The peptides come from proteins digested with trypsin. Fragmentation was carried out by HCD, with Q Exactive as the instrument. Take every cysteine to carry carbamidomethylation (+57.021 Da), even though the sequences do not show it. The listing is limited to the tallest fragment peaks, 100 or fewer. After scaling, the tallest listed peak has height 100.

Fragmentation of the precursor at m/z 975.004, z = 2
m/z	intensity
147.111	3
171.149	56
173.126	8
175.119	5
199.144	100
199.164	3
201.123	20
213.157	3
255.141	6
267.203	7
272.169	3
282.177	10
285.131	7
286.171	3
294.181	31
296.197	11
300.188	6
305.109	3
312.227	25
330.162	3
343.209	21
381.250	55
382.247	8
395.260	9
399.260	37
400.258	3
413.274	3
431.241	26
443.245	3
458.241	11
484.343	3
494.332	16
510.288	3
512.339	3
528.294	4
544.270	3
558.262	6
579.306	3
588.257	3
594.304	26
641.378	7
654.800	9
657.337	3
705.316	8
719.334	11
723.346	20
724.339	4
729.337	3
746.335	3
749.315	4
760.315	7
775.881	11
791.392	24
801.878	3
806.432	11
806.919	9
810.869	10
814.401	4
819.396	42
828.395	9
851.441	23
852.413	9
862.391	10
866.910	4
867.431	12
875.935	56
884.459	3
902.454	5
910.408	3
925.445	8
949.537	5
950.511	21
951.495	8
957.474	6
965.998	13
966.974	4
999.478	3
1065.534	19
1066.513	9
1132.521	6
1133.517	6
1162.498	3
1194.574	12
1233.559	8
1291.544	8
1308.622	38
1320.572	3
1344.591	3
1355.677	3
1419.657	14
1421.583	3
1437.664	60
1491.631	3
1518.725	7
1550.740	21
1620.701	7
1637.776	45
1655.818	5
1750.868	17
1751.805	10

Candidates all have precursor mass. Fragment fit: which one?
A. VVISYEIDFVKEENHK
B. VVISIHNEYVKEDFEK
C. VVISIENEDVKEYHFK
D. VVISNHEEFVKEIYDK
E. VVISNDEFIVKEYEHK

C; VVISIENEDVKEYHFK. Matches (b and y ions) = 10 for A, 13 for B, 23 for C, 10 for D and 11 for E.

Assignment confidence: 99%
Assignments: 147.11 is y(1), 171.15 is a(2), 199.14 is b(2), 201.12 is IS internal, 294.18 is y(2), 312.23 is b(3), 381.25 is b(4)-H2O, 399.26 is b(4), 413.27 is VISI internal, 431.24 is y(3), 494.33 is b(5)-H2O, 512.34 is b(5), 594.30 is y(4), 719.33 is y(11)++, 723.35 is y(5), 775.88 is y(12)++, 819.40 is y(13)++, 851.44 is y(6), 875.94 is y(14)++, 950.51 is y(7), 966.00 is parent-H2O++, 1065.53 is y(8), 1194.57 is y(9), 1308.62 is y(10), 1419.66 is y(11)-H2O, 1437.66 is y(11), 1550.74 is y(12), 1637.78 is y(13), 1655.82 is b(14), 1750.87 is y(14)